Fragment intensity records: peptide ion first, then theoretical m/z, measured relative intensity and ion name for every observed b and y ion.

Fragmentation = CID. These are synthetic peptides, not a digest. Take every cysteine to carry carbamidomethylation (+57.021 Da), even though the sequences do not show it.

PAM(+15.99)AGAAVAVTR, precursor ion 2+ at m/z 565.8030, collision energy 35
1. 169.097(6) "b2"
2. 276.167(12) "y2"
3. 316.133(33) "b3"
4. 375.235(16) "y3"
5. 387.170(33) "b4"
6. 444.191(14) "b5"
7. 446.272(47) "y4"
8. 481.758(43) "y10++"
9. 515.228(27) "b6"
10. 517.277(22) "y11++"
11. 545.341(43) "y5"
12. 586.265(18) "b7"
13. 616.378(59) "y6"
14. 685.334(20) "b8"
15. 687.415(35) "y7"
16. 744.436(100) "y8"
17. 756.371(12) "b9"
18. 815.473(75) "y9"
19. 855.439(8) "b10"
20. 956.487(2) "b11"
21. 962.509(31) "y10"
22. 1033.546(8) "y11"

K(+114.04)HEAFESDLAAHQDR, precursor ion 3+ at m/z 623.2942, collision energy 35
1. 175.119(3) "y1"
2. 209.606(1) "y3++"
3. 255.127(2) "b3++"
4. 278.135(31) "y4++"
5. 290.146(9) "y2"
6. 290.646(2) "b4++"
7. 313.654(27) "y5++"
8. 349.172(18) "y6++"
9. 364.180(5) "b5++"
10. 380.204(34) "b2"
11. 405.714(70) "y7++"
12. 418.204(43) "y3"
13. 428.701(14) "b6++"
14. 463.228(11) "y8++"
15. 472.217(13) "b7++"
16. 506.744(35) "y9++"
17. 509.247(17) "b3"
18. 529.731(61) "b8++"
19. 555.263(92) "y4"
20. 571.265(13) "y10++"
21. 580.284(16) "b4"
22. 586.273(52) "b9++"
23. 626.300(7) "y5"
24. 644.799(12) "y11++"
25. 657.310(20) "b11++"
26. 680.318(21) "y12++"
27. 697.338(88) "y6"
28. 725.839(23) "b12++"
29. 727.352(24) "b5"
30. 744.839(77) "y13++"
31. 789.868(100) "b13++"
32. 810.422(18) "y7"
33. 813.369(27) "y14++"
34. 847.382(58) "b14++"
35. 856.395(29) "b6"
36. 925.449(8) "y8"
37. 943.427(6) "b7"
38. 1012.481(7) "y9"
39. 1058.454(39) "b8"
40. 1171.538(7) "b9"
41. 1242.575(5) "b10"
42. 1313.612(11) "b11"

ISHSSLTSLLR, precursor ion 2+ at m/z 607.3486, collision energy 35
1. 175.119(1) "y1"
2. 201.123(2) "b2"
3. 288.203(2) "y2"
4. 338.182(6) "b3"
5. 351.729(2) "y6++"
6. 395.245(3) "y7++"
7. 401.287(2) "y3"
8. 407.209(6) "b8++"
9. 425.214(5) "b4"
10. 488.319(6) "y4"
11. 507.291(100) "y9++"
12. 512.246(3) "b5"
13. 520.293(9) "b10++"
14. 550.807(32) "y10++"
15. 589.367(60) "y5"
16. 625.330(5) "b6"
17. 702.451(8) "y6"
18. 726.378(3) "b7"
19. 789.483(21) "y7"
20. 813.410(2) "b8"
21. 876.515(34) "y8"
22. 926.494(2) "b9"
23. 1013.574(4) "y9"
24. 1039.578(3) "b10"
25. 1100.606(1) "y10"

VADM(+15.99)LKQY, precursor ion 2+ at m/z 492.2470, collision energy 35
1. 171.113(14) "b2"
2. 182.081(57) "y1"
3. 286.140(6) "b3"
4. 310.140(23) "y2"
5. 337.681(1) "b6++"
6. 401.710(34) "b7++"
7. 407.194(15) "y6++"
8. 433.175(9) "b4"
9. 438.235(23) "y3"
10. 442.713(7) "y7++"
11. 546.259(30) "b5"
12. 551.319(10) "y4"
13. 674.354(48) "b6"
14. 698.354(10) "y5"
15. 802.413(100) "b7"
16. 813.381(45) "y6"
17. 884.418(10) "y7"

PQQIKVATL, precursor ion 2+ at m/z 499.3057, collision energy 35
1. 226.119(66) "b2"
2. 233.150(31) "y2"
3. 304.187(6) "y3"
4. 347.716(3) "b6++"
5. 354.177(40) "b3"
6. 383.235(9) "b7++"
7. 386.750(3) "y7++"
8. 403.255(8) "y4"
9. 433.758(21) "b8++"
10. 450.779(11) "y8++"
11. 467.261(64) "b4"
12. 531.350(36) "y5"
13. 595.356(17) "b5"
14. 644.434(40) "y6"
15. 694.425(27) "b6"
16. 765.462(40) "b7"
17. 772.493(100) "y7"
18. 866.509(11) "b8"
19. 900.551(6) "y8"

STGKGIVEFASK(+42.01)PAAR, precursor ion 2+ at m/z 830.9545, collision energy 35
1. 317.193(2) "y3"
2. 374.203(6) "b4"
3. 386.714(2) "b8++"
4. 414.246(63) "y4"
5. 431.225(6) "b5"
6. 445.248(2) "y8++"
7. 460.248(2) "b9++"
8. 495.766(2) "b10++"
9. 509.769(2) "y9++"
10. 544.309(28) "b6"
11. 559.304(2) "y10++"
12. 584.352(27) "y5"
13. 615.846(7) "y11++"
14. 624.335(2) "b12++"
15. 643.377(28) "b7"
16. 644.356(12) "y12++"
17. 671.383(47) "y6"
18. 708.380(15) "b14++"
19. 736.915(34) "y14++"
20. 742.421(40) "y7"
21. 743.899(8) "b15++"
22. 772.420(22) "b8"
23. 787.438(13) "y15++"
24. 889.489(60) "y8"
25. 919.488(17) "b9"
26. 990.525(24) "b10"
27. 1018.532(89) "y9"
28. 1077.557(18) "b11"
29. 1117.600(100) "y10"
30. 1230.684(21) "y11"
31. 1247.663(53) "b12"
32. 1287.706(72) "y12"
33. 1344.716(4) "b13"
34. 1415.801(2) "y13"
35. 1486.790(7) "b15"

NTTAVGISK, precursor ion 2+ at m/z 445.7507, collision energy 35
1. 147.113(4) "y1"
2. 216.098(43) "b2"
3. 234.145(10) "y2"
4. 317.146(9) "b3"
5. 338.205(2) "y7++"
6. 347.229(2) "y3"
7. 388.183(6) "b4"
8. 388.729(9) "y8++"
9. 404.250(13) "y4"
10. 487.251(7) "b5"
11. 503.319(18) "y5"
12. 544.273(4) "b6"
13. 574.356(37) "y6"
14. 657.357(15) "b7"
15. 675.404(100) "y7"
16. 744.389(2) "b8"
17. 776.451(2) "y8"

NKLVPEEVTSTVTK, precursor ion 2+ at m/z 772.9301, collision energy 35
1. 356.229(8) "b3"
2. 432.737(3) "y8++"
3. 448.277(1) "y4"
4. 455.298(59) "b4"
5. 535.309(5) "y5"
6. 545.785(2) "y10++"
7. 595.319(2) "y11++"
8. 599.819(2) "b11++"
9. 636.356(3) "y6"
10. 651.861(2) "y12++"
11. 699.877(3) "b13++"
12. 715.909(9) "y13++"
13. 735.425(2) "y7"
14. 810.436(1) "b7"
15. 864.467(2) "y8"
16. 909.504(2) "b8"
17. 1090.563(100) "y10"
18. 1097.584(1) "b10"
19. 1189.631(20) "y11"
20. 1297.700(2) "b12"
21. 1398.747(2) "b13"

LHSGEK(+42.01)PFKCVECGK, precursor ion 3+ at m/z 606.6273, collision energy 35
1. 251.150(15) "b2"
2. 338.182(2) "b3"
3. 364.165(3) "y3"
4. 493.208(2) "y4"
5. 524.246(2) "b5"
6. 562.765(19) "y9++"
7. 592.276(2) "y5"
8. 647.818(10) "y10++"
9. 694.352(2) "b6"
10. 712.339(1) "y11++"
11. 740.850(11) "y12++"
12. 752.307(5) "y6"
13. 784.366(100) "y13++"
14. 836.385(2) "b14++"
15. 852.895(1) "y14++"
16. 880.402(1) "y7"
17. 1124.523(2) "y9"

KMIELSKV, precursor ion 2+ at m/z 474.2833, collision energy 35
1. 246.181(13) "y2"
2. 260.143(9) "b2"
3. 288.174(9) "y5++"
4. 333.213(15) "y3"
5. 373.227(15) "b3"
6. 410.236(10) "y7++"
7. 415.744(30) "b7++"
8. 446.297(24) "y4"
9. 502.269(12) "b4"
10. 575.340(25) "y5"
11. 615.353(28) "b5"
12. 688.424(70) "y6"
13. 702.385(56) "b6"
14. 819.464(100) "y7"
15. 830.480(30) "b7"

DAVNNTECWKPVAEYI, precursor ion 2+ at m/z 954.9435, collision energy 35
1. 286.140(2) "b3"
2. 295.165(9) "y2"
3. 400.183(4) "b4"
4. 424.208(3) "y3"
5. 495.245(7) "y4"
6. 503.274(1) "y8++"
7. 514.226(6) "b5"
8. 583.289(3) "y9++"
9. 594.313(3) "y5"
10. 615.273(4) "b6"
11. 647.810(4) "y10++"
12. 658.290(6) "b11++"
13. 691.366(46) "y6"
14. 698.334(4) "y11++"
15. 707.825(6) "b12++"
16. 743.343(7) "b13++"
17. 744.316(13) "b7"
18. 755.356(6) "y12++"
19. 807.865(33) "b14++"
20. 812.377(23) "y13++"
21. 819.461(62) "y7"
22. 861.911(17) "y14++"
23. 889.396(100) "b15++"
24. 897.430(43) "y15++"
25. 904.346(18) "b8"
26. 1005.540(14) "y8"
27. 1090.426(37) "b9"
28. 1165.571(34) "y9"
29. 1218.521(36) "b10"
30. 1294.614(14) "y10"
31. 1315.574(2) "b11"
32. 1395.661(7) "y11"
33. 1414.642(31) "b12"
34. 1485.679(20) "b13"
35. 1509.704(6) "y12"
36. 1614.722(28) "b14"
37. 1623.747(5) "y13"

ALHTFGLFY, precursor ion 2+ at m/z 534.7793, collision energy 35
1. 182.081(37) "y1"
2. 322.187(2) "b3"
3. 329.150(58) "y2"
4. 370.708(1) "b7++"
5. 423.235(2) "b4"
6. 442.234(1) "y3"
7. 444.242(45) "b8++"
8. 499.255(2) "y4"
9. 570.303(3) "b5"
10. 627.325(2) "b6"
11. 646.324(1) "y5"
12. 740.409(70) "b7"
13. 747.371(2) "y6"
14. 887.477(100) "b8"

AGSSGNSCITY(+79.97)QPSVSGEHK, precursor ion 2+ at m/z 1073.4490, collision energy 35
1. 470.236(4) "y4"
2. 474.194(2) "b6"
3. 557.268(18) "y5"
4. 561.226(1) "b7"
5. 656.336(5) "y6"
6. 721.257(1) "b8"
7. 743.368(5) "y7"
8. 834.341(6) "b9"
9. 836.855(2) "y14++"
10. 840.421(100) "y8"
11. 893.877(5) "y15++"
12. 922.388(6) "y16++"
13. 935.389(3) "b10"
14. 965.904(12) "y17++"
15. 968.480(16) "y9"
16. 1000.396(16) "b19++"
17. 1009.420(24) "y18++"
18. 1037.930(5) "y19++"
19. 1178.418(12) "b11"
20. 1211.509(18) "y10"
21. 1306.477(28) "b12"
22. 1312.557(32) "y11"
23. 1425.641(8) "y12"
24. 1490.562(1) "b14"
25. 1585.672(4) "y13"
26. 1589.630(6) "b15"
27. 1672.704(6) "y14"
28. 1676.662(2) "b16"
29. 1862.726(2) "b18"

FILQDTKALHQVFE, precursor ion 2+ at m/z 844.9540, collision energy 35
1. 261.160(9) "b2"
2. 295.129(6) "y2"
3. 374.244(10) "b3"
4. 486.269(1) "y8++"
5. 502.302(8) "b4"
6. 522.256(11) "y4"
7. 536.793(2) "y9++"
8. 584.330(3) "b10++"
9. 594.306(2) "y10++"
10. 617.329(12) "b5"
11. 648.359(32) "b11++"
12. 658.336(3) "y11++"
13. 659.315(41) "y5"
14. 697.893(100) "b12++"
15. 714.878(46) "y12++"
16. 718.377(8) "b6"
17. 771.427(90) "b13++"
18. 772.399(17) "y6"
19. 917.509(9) "b8"
20. 971.531(11) "y8"
21. 1030.593(41) "b9"
22. 1072.579(23) "y9"
23. 1167.652(38) "b10"
24. 1187.605(20) "y10"
25. 1295.711(6) "b11"
26. 1315.664(6) "y11"
27. 1394.779(6) "b12"
28. 1428.748(6) "y12"